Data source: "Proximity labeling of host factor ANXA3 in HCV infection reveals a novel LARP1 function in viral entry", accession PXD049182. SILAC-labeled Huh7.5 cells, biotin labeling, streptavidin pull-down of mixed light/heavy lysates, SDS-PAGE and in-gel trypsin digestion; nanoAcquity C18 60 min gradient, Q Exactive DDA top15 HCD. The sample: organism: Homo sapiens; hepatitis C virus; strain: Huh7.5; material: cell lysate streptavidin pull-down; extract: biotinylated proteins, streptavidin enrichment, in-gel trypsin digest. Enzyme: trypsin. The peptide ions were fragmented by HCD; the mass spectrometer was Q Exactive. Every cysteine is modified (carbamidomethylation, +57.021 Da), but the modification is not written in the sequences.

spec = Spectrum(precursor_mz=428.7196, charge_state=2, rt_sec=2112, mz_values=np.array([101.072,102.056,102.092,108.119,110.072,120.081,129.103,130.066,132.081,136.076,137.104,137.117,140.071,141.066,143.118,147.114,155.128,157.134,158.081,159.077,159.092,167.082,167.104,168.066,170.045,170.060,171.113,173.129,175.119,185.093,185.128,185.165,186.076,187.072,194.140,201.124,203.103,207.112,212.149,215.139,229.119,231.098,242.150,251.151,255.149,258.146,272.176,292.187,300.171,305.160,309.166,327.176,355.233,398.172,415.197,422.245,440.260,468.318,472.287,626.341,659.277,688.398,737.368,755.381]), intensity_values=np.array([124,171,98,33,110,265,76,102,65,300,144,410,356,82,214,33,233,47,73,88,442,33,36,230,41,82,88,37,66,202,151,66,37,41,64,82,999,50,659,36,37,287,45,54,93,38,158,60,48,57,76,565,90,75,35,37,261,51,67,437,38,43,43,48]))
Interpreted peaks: 155.128 -> y1, 212.149 -> y2, 327.176 -> y3, 440.260 -> y4, 626.341 -> y5, 755.381 -> y6, 231.098 -> b2, 137.117 -> y1-18, 194.140 -> y2-18, 309.166 -> y3-18, 305.160 -> y5-17^2+, 737.368 -> y6-18, 203.103 -> a2, 201.124 -> int(LD-28), 229.119 -> int(LD), 272.176 -> int(WL-28), 300.171 -> int(WL), 415.197 -> int(WLD), 102.056 -> imm E, 159.092 -> imm W
Rank 1: TEWLDGK[+8.0142] 0.99
Molecular formula: C32[13C]6H57N7[15N]2O13 | Theoretical neutral mass: 855.4218 Da | Precursor mass error: +3.3 ppm | Bonds covered: 6 of 6 | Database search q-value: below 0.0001 | Order not shown by the fragments: none